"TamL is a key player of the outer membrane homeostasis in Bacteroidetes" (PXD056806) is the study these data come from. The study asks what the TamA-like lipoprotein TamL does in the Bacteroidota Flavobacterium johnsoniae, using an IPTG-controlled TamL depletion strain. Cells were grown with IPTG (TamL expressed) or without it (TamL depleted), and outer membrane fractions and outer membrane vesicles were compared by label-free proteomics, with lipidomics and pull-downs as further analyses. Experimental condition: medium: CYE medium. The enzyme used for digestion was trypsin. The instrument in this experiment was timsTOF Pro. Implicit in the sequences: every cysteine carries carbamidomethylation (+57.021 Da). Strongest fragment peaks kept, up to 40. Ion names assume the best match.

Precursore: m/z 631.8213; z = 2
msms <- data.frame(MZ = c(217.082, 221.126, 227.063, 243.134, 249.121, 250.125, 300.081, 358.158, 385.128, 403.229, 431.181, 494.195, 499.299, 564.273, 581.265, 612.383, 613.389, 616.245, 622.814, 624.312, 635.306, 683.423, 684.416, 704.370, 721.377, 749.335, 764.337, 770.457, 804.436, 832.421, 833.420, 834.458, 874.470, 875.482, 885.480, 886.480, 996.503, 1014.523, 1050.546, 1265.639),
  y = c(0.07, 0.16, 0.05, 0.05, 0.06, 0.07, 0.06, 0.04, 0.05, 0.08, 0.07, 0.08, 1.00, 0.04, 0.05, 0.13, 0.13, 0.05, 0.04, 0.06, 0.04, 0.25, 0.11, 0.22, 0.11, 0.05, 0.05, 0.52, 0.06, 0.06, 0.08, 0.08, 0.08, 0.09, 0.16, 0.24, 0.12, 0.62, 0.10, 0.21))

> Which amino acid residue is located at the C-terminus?
That is arginine (R).

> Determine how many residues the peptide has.
11 residues long.

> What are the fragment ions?
a2: 221.13
b2: 249.12
y4: 499.30
y5: 612.38
precursor-H2O 2+: 622.81
y6: 683.42
b7: 764.34
y7: 770.46
y8: 885.48
y9-H2O: 996.50
y9: 1014.52

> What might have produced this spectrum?
- TFEDSALPINR, probability 0.99